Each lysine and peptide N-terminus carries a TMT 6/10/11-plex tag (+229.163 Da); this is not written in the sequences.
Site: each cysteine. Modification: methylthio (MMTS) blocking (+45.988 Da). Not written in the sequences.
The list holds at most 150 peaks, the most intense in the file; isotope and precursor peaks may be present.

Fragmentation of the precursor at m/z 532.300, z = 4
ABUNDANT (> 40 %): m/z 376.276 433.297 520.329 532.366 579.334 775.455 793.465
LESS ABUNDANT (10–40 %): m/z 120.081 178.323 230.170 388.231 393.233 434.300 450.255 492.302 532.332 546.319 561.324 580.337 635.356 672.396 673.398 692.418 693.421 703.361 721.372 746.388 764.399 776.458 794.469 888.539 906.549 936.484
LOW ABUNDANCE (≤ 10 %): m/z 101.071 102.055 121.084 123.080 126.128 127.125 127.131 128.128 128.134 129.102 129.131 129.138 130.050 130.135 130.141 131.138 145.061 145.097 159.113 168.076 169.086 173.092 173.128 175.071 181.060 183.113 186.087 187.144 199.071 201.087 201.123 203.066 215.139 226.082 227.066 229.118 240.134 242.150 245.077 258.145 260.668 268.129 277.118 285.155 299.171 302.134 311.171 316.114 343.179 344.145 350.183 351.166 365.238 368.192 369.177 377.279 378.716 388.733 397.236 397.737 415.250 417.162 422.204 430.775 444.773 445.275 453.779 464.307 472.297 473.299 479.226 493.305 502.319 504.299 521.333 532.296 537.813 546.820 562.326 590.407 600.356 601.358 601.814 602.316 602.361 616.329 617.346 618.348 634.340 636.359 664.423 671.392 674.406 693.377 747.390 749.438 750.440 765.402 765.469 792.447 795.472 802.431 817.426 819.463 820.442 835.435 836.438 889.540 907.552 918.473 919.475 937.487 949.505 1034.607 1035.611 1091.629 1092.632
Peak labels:
m/z 376.276: y1
m/z 433.297: y2
m/z 520.329: y3
m/z 260.668: y3(2+)
m/z 635.356: y4
m/z 764.399: y5
m/z 835.435: y6
m/z 936.484: y7
m/z 393.233: b1
m/z 492.302: b2
m/z 579.334: b3
m/z 692.418: b4
m/z 793.465: b5
m/z 906.549: b6
m/z 1034.607: b7
m/z 1091.629: b8
m/z 502.319: y3-H2O
m/z 617.346: y4-H2O
m/z 746.388: y5-H2O
m/z 817.426: y6-H2O
m/z 918.473: y7-H2O
m/z 601.814: y10-H2O(2+)
m/z 561.324: b3-H2O
m/z 775.455: b5-H2O
m/z 888.539: b6-H2O
m/z 365.238: a1
m/z 464.307: a2
m/z 664.423: a4
m/z 765.469: a5
m/z 532.296: prec(4+)
m/z 145.061: SG internal
m/z 145.097: TA-CO internal
m/z 173.092: TA internal
m/z 173.128: SL-CO internal
m/z 175.071: DS-CO internal
m/z 183.113: SL-H2O internal
m/z 186.087: QG internal
m/z 187.144: LT-CO internal
m/z 201.087: AE internal
m/z 201.123: SL internal
m/z 203.066: DS internal
m/z 215.139: LT internal
m/z 227.066: ED-H2O internal
m/z 240.134: GVT-H2O internal
m/z 242.150: IQ internal
m/z 245.077: ED internal
m/z 258.145: GVT internal
m/z 285.155: QGV internal
m/z 299.171: IQG internal
m/z 302.134: TAE internal
m/z 316.114: AED internal
m/z 417.162: TAED internal
m/z 101.071: imm Q
m/z 102.055: imm E
m/z 230.170: tag ion
m/z 126.128: tag reporter
m/z 127.125: tag reporter
m/z 127.131: tag reporter
m/z 128.128: tag reporter
m/z 128.134: tag reporter
m/z 129.131: tag reporter
m/z 129.138: tag reporter
m/z 130.135: tag reporter
m/z 130.141: tag reporter
m/z 131.138: tag reporter
m/z 377.279: y1 iso1
m/z 434.300: y2 iso1
m/z 493.305: b2 iso1
m/z 521.333: y3 iso1
m/z 562.326: b3-H2O iso1
m/z 580.337: b3 iso1
m/z 602.316: y10-H2O(2+) iso1
m/z 618.348: y4-H2O iso1
m/z 636.359: y4 iso1
m/z 693.421: b4 iso1
m/z 747.390: y5-H2O iso1
m/z 765.402: y5 iso1
m/z 776.458: b5-H2O iso1
m/z 794.469: b5 iso1
m/z 795.472: b5 iso2
m/z 836.438: y6 iso1
m/z 889.540: b6-H2O iso1
m/z 907.552: b6 iso1
m/z 919.475: y7-H2O iso1
m/z 937.487: y7 iso1
m/z 1035.611: b7 iso1
m/z 1092.632: b8 iso1
Plausible peptides:
#1 YVSLTIQGVTAEDSGK (very high)
Calculated monoisotopic mass: 2125.1672 Da | Intensity explained: 65% | From protein: Myomesin 2 (Myom2, Q14BI5) | Residues: 1400-1415 | Organism: Mus musculus | Precursor neutral mass: 2125.171 Da

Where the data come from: Taxonomy: Mus musculus. The digestion used trypsin. The measurements were made on Orbitrap Fusion Lumos.